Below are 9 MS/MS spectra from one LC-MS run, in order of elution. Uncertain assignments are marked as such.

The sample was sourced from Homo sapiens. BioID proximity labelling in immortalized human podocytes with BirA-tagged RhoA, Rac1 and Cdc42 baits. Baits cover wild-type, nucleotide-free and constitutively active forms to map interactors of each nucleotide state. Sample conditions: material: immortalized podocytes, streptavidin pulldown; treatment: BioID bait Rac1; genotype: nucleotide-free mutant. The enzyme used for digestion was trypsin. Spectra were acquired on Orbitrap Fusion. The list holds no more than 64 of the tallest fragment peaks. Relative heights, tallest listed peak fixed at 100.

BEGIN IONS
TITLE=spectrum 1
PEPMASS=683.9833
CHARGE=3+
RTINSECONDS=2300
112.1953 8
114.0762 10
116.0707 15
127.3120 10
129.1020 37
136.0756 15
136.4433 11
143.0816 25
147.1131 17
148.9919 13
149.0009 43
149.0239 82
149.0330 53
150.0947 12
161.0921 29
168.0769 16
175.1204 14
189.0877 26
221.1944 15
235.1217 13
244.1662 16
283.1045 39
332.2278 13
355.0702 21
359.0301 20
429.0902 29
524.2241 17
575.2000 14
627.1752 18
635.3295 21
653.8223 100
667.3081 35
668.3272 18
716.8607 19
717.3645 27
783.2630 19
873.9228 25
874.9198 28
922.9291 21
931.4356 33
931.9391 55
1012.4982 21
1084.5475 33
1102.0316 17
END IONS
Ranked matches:
- STDGQEPHSVVYDTSN[+0.9840]GKK	85%
Explained intensity: 32%
Annotation: y1 (147.1131) | y3 (332.2278) | y9 (1012.4982) | y12++ (668.3272) | y13++ (716.8607) | y16++ (873.9228) | y17++ (931.4356) | b2 (189.0877) | y1-H2O (129.1020) | y17-NH3++ (922.9291) | a2 (161.0921) | imm. Y (136.0756) | y13++ M+1 (717.3645) | y17++ M+1 (931.9391)

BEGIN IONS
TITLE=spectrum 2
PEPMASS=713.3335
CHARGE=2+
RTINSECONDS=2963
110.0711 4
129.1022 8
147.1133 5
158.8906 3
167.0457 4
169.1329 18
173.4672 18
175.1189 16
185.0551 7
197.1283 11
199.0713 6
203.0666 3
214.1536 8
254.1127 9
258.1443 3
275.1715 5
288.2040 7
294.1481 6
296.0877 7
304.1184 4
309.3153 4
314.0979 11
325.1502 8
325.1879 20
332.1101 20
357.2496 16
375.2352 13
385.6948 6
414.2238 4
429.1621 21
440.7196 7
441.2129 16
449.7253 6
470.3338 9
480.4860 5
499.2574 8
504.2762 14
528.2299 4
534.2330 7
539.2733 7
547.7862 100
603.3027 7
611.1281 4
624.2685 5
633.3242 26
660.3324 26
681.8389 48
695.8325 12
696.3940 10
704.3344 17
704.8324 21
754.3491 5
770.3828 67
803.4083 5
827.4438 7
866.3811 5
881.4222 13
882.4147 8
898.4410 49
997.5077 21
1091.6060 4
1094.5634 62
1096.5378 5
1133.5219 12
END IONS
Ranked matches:
- [+27.9949]-SSEPVQHEESIR	75%
- S[+27.9949]SEPVQHEESIR	5%
- SS[+27.9949]EPVQHEESIR	5%
Annotation, assuming the first: y1 (175.1189) | y2 (288.2040) | y3 (375.2352) | y4 (504.2762) | y5 (633.3242) | y6 (770.3828) | y6++ (385.6948) | y7 (898.4410) | y7++ (449.7253) | y8 (997.5077) | y8++ (499.2574) | y9 (1094.5634) | y9++ (547.7862) | b2 (203.0666) | b3 (332.1101) | b4 (429.1621) | b5 (528.2299) | y7-NH3 (881.4222) | y7-H2O++ (440.7196) | y7-NH3++ (441.2129) | y9-NH3++ (539.2733) | y10-H2O++ (603.3027) | b2-H2O (185.0551) | b3-H2O (314.0979) | a3 (304.1184) | prec-H2O++ (704.3344) | prec-NH3++ (704.8324) | int PV-CO (169.1329) | int PV (197.1283) | int PVQ (325.1879) | imm. H (110.0711)

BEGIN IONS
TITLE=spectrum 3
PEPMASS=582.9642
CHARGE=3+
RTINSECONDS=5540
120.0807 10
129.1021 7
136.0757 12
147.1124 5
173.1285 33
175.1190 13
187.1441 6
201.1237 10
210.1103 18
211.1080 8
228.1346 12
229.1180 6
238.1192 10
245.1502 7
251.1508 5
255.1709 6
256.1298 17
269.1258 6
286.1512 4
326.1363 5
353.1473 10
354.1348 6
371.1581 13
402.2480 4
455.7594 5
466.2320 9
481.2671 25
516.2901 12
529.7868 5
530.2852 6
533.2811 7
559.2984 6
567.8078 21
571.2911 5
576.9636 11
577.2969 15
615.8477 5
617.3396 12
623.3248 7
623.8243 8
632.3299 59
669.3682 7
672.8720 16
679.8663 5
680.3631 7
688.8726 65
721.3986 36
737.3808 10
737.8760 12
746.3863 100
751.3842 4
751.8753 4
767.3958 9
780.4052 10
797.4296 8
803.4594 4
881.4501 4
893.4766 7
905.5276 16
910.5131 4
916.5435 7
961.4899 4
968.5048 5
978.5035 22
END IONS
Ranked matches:
- [+27.9949]-NLDIERPTYTNLNR	75%
Annotation: y1 (175.1190) | y3 (402.2480) | y4 (516.2901) | y5 (617.3396) | y6 (780.4052) | y7 (881.4501) | y8 (978.5035) | y9++ (567.8078) | y10++ (632.3299) | y11++ (688.8726) | y12++ (746.3863) | b2 (256.1298) | b3 (371.1581) | y8-NH3 (961.4899) | y9-NH3++ (559.2984) | y10-H2O++ (623.3248) | y11-H2O++ (679.8663) | y11-NH3++ (680.3631) | y12-H2O++ (737.3808) | y12-NH3++ (737.8760) | b2-H2O (238.1192) | b3-H2O (353.1473) | b3-NH3 (354.1348) | b4-H2O (466.2320) | b6-H2O (751.3842) | a2 (228.1346) | prec-H2O+++ (576.9636) | prec-NH3+++ (577.2969) | int LD-CO (201.1237) | int LD (229.1180) | int ER (286.1512) | imm. Y (136.0757) | y10-H2O++ M+1 (623.8243)

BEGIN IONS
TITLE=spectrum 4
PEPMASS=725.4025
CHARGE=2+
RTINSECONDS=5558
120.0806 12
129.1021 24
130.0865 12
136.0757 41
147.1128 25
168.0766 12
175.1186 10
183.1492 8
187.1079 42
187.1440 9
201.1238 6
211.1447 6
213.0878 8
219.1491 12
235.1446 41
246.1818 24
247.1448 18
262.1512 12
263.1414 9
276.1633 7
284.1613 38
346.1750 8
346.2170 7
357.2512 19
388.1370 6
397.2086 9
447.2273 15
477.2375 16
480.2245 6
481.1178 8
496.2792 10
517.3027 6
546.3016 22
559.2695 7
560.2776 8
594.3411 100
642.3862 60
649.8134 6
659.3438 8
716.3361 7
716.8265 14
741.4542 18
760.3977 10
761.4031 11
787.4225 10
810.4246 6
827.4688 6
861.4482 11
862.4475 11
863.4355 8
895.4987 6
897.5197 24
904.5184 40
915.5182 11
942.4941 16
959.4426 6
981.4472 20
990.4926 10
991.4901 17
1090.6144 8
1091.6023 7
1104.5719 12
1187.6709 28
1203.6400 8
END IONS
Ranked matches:
- YVPK[+58.0055]YVPLADVK	75%
Annotation: y1 (147.1128) | y2 (246.1818) | y6 (642.3862) | y7 (741.4542) | y8 (904.5184) | y9 (1090.6144) | y10 (1187.6709) | y10++ (594.3411) | b2 (263.1414) | b4 (546.3016) | y1-H2O (129.1021) | y1-NH3 (130.0865) | a2 (235.1446) | int PL-CO (183.1492) | int PL (211.1447) | int PK[+58.0055] (284.1613) | int PLAD (397.2086) | int PK[+58.0055]Y (447.2273) | int PLADV (496.2792) | imm. Y (136.0757)

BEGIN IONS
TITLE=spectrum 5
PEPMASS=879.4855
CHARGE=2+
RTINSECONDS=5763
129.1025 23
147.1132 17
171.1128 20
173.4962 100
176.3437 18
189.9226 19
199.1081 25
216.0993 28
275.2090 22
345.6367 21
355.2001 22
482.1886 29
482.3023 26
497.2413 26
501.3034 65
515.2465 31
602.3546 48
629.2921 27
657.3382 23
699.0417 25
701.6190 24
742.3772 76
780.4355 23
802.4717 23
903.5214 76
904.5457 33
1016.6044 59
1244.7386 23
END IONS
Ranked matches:
- [+27.9949]-GISQTNLITTVTPEKK	85%
Explained intensity: 64%
Annotation: y1 (147.1132) | y2 (275.2090) | y4 (501.3034) | y5 (602.3546) | y7 (802.4717) | y8 (903.5214) | y9 (1016.6044) | y14++ (780.4355) | b2 (199.1081) | b5 (515.2465) | b6 (629.2921) | b7 (742.3772) | y1-H2O (129.1025) | b5-H2O (497.2413) | a2 (171.1128) | int SQ (216.0993) | int PEK (355.2001)

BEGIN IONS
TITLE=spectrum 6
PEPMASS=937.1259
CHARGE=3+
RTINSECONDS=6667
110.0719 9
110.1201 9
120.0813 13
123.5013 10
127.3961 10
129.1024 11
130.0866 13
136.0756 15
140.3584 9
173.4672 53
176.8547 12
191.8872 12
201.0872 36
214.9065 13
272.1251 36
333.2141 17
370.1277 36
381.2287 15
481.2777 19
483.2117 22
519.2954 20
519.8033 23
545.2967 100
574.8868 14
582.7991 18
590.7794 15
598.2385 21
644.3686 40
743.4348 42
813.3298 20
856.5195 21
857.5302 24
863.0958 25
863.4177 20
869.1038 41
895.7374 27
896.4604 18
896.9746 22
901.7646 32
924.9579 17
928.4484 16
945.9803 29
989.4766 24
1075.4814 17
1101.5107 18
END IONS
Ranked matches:
- AEAVESAQAGDKC[+58.0055]DFTGTLIVVPDVSK with an M+1 precursor	90%
Explained intensity: 34%
Annotation: y3 (333.2141) | y5 (545.2967) | y6 (644.3686) | y7 (743.4348) | y8 (856.5195) | b2 (201.0872) | b3 (272.1251) | y1-H2O (129.1024) | y1-NH3 (130.0866) | imm. F (120.0813) | y8 M+1 (857.5302)

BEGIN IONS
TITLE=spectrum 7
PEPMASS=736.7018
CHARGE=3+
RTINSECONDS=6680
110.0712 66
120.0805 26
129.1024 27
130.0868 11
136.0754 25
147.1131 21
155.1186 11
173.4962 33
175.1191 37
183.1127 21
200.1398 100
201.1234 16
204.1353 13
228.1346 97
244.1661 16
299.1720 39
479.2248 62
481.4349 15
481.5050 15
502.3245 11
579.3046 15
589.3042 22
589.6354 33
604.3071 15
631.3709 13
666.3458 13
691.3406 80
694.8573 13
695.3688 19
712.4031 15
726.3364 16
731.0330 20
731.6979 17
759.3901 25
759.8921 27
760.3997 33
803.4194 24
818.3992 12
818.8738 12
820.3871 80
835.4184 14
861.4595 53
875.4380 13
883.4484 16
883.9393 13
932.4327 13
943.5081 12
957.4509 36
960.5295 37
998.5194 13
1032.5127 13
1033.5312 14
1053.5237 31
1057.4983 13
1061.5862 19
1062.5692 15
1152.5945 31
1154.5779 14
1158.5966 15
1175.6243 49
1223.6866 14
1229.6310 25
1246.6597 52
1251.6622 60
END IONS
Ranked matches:
- [+27.9949]-SVIDLRPEDVVHESGSLGDR	20%
- S[+27.9949]VIDLRPEDVVHESGSLGDR	15%
Annotation, assuming the first: y1 (175.1191) | y6 (604.3071) | y7 (691.3406) | y8 (820.3871) | y9 (957.4509) | y9++ (479.2248) | y16++ (883.4484) | b6 (712.4031) | b9 (1053.5237) | b10 (1152.5945) | b11 (1251.6622) | b12++ (694.8573) | b13++ (759.3901) | y15-NH3++ (818.3992) | b6-NH3 (695.3688) | prec-NH3+++ (731.0330) | imm. H (110.0712) | b13++ M+1 (759.8921) | b13++ M+2 (760.3997)

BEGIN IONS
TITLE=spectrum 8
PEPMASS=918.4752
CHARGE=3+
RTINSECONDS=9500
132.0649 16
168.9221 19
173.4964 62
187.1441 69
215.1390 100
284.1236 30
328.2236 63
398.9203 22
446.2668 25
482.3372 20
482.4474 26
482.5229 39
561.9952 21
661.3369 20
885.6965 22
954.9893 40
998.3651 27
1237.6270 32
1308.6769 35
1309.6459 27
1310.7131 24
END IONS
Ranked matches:
- TILLSTTDPADFAVAEALEK[+58.0055]YGLEK	35%
Annotation: y4 (446.2668) | y10 (1237.6270) | y11 (1308.6769) | y17++ (954.9893) | b2 (215.1390) | b3 (328.2236) | a2 (187.1441) | int DPA (284.1236)

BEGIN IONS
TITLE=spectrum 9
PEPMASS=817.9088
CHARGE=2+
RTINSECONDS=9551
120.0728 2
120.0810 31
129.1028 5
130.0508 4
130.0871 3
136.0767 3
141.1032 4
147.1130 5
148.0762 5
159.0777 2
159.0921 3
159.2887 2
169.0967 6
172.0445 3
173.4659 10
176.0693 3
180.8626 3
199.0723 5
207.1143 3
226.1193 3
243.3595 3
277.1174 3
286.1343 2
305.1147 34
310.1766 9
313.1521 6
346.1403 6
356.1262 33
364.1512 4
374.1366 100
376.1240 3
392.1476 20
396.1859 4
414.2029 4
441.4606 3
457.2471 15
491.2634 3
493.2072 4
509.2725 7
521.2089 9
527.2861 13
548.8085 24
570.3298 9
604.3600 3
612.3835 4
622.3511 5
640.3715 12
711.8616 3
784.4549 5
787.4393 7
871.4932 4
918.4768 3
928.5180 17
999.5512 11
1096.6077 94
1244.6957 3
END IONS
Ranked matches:
- [+27.9949]-FESFPAGSTLIFYK	85%
Explained intensity: 76%
Annotation: y1 (147.1130) | y2 (310.1766) | y3 (457.2471) | y4 (570.3298) | y6 (784.4549) | y7 (871.4932) | y8 (928.5180) | y9 (999.5512) | y10 (1096.6077) | y10++ (548.8085) | y11++ (622.3511) | b1 (176.0693) | b2 (305.1147) | b3 (392.1476) | y1-H2O (129.1028) | y1-NH3 (130.0871) | b3-H2O (374.1366) | b4-H2O (521.2089) | a1 (148.0762) | a2 (277.1174) | a3 (364.1512) | int PA-CO (141.1032) | int PA (169.0967) | int PAG (226.1193) | int PAGS (313.1521) | int PAGST (414.2029) | int PAGSTL (527.2861) | imm. F (120.0810) | imm. Y (136.0767)